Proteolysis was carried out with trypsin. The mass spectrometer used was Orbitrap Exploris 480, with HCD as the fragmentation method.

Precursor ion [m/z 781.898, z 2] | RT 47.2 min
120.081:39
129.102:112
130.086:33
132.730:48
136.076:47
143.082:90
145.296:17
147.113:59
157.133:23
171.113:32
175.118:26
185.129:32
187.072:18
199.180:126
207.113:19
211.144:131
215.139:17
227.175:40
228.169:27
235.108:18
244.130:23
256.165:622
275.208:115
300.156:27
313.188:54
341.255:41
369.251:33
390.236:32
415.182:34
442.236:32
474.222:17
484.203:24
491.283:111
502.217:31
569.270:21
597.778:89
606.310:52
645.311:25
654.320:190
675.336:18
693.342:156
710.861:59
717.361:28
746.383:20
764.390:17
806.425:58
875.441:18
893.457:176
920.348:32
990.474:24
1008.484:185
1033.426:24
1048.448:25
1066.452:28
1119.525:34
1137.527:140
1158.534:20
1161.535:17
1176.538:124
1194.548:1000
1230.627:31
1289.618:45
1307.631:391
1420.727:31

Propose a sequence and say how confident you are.
  AAIIGEDSLSDTDKK (0.99)

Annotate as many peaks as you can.
y1-H2O at 129.102, y1-NH3 at 130.086, b2 at 143.082, y1 at 147.113, internal-AI-CO at 157.133, internal-IG at 171.113, internal-AI at 185.129, internal-GE at 187.072, internal-II-CO at 199.180, internal-II at 227.175, a3 at 228.169, internal-DK at 244.130, b3 at 256.165, y2 at 275.208, internal-IGE at 300.156, a4 at 341.255, b4 at 369.251, y3 at 390.236, internal-IGED at 415.182, y4 at 491.283, y10++ at 569.270, y11++ at 597.778, y5 at 606.310, y12-H2O++ at 645.311, y12++ at 654.320, y6-H2O at 675.336, y6 at 693.342, y13++ at 710.861, y14++ at 746.383, y7 at 806.425, y8-H2O at 875.441, y8 at 893.457, y9-H2O at 990.474, y9 at 1008.484, y10-H2O at 1119.525, y10 at 1137.527, y11-H2O at 1176.538, y11 at 1194.548, y12-H2O at 1289.618, y12 at 1307.631, y13 at 1420.727

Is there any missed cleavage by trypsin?
It contains 1, located after K14.

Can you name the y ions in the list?
y1, y2, y3, y4, y5, y6, y7, y8, y9, y10, y11, y12, y13 and y14.

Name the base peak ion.
The peak at m/z 1194.548 is y11: the last 11 residues (GEDSLSDTDKK), charge 1+.